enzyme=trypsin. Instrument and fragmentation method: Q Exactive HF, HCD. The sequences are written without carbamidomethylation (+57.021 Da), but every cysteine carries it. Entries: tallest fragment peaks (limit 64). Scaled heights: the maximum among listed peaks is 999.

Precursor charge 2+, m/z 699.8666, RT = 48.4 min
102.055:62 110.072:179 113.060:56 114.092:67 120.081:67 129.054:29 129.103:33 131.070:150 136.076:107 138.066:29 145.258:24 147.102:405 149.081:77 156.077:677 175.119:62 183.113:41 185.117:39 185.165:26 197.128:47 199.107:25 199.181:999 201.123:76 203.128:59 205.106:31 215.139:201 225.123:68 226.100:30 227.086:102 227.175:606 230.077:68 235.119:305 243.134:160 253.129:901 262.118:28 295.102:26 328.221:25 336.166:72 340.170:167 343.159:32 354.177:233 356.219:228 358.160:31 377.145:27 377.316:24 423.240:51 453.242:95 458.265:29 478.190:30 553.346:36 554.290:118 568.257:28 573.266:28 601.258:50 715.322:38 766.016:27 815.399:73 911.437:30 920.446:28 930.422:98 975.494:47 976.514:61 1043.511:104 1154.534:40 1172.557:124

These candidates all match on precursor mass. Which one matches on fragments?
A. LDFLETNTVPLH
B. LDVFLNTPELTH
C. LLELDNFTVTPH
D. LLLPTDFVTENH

C

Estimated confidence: secure
Ions assigned: y1 (156.077) | y2 (253.129) | y3 (354.177) | y4 (453.242) | y5 (554.290) | y7 (815.399) | y8 (930.422) | y9 (1043.511) | y10 (1172.557) | b2 (227.175) | b3 (356.219) | y1-H2O (138.066) | y2-H2O (235.119) | y3-H2O (336.166) | y10-H2O (1154.534) | a2 (199.181) | a3 (328.221) | int(TV-H2O) (183.113) | int(TP) (199.107) | int(TV) (201.123) | int(LE-CO) (215.139) | int(LE-H2O) (225.123) | int(DN) (230.077) | int(LE) (243.134) | int(NF) (262.118) | int(LDN) (343.159) | int(ELD) (358.160) | int(DNF) (377.145) | int(DNFT) (478.190) | E immonium (102.055) | H immonium (110.072) | F immonium (120.081)